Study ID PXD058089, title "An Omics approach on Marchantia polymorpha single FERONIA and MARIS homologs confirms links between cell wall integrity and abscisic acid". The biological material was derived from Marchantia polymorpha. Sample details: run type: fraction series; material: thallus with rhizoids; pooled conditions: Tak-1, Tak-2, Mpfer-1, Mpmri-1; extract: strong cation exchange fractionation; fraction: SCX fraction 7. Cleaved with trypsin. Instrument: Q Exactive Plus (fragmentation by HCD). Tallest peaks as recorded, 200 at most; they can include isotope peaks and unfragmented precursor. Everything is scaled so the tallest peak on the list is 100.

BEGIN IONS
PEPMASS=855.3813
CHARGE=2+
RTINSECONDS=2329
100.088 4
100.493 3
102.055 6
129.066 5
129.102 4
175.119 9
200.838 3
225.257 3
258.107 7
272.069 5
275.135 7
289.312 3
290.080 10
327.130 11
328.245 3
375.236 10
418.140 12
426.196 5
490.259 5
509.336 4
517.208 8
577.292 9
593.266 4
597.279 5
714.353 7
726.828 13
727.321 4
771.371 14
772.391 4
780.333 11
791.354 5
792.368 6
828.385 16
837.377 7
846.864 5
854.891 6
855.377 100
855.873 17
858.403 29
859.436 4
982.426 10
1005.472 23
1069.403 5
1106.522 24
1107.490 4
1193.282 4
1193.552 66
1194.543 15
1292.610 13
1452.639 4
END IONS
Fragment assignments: 175.119 is y1+ +R; 375.236 is y3+ +TV; 490.259 is y4+ +D; 577.292 is y5+ +S; 714.353 is y6+ +H; 771.371 is y7+ +G; 858.403 is y8+ +S; 1005.472 is y9+ +F; 1106.522 is y10+ +T; 1193.552 is y11+ +S; 597.279 is y11++; 1292.610 is y12+ +V; 1452.639 is y13+ +C(cam); 726.828 is y13++; 791.354 is y14++ +E; 129.066 is b2+ +GA; 258.107 is b3+ +E; 418.140 is b4+ +C(cam); 517.208 is b5+ +V; 846.864 is precursor-NH3++; 855.377 is precursor++; 272.069 is internal-EC(cam)-H2O; 290.080 is internal-EC(cam); 102.055 is imm. E; 855.873 is precursor++ isotope
Best hit: GAEC(cam)VSTFSGHSDTVR
Probability correct: 99%
PTMs: carbamidomethylation on C4; Elemental formula: C69H108N22O27S; Calculated monoisotopic mass: 1708.7475 Da; Precursor mass error: +0.3 ppm; Bond coverage: 13 of 15; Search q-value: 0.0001; Precursor neutral mass: 1708.748 Da; Stretches of unproven order: G1-A2, T14-V15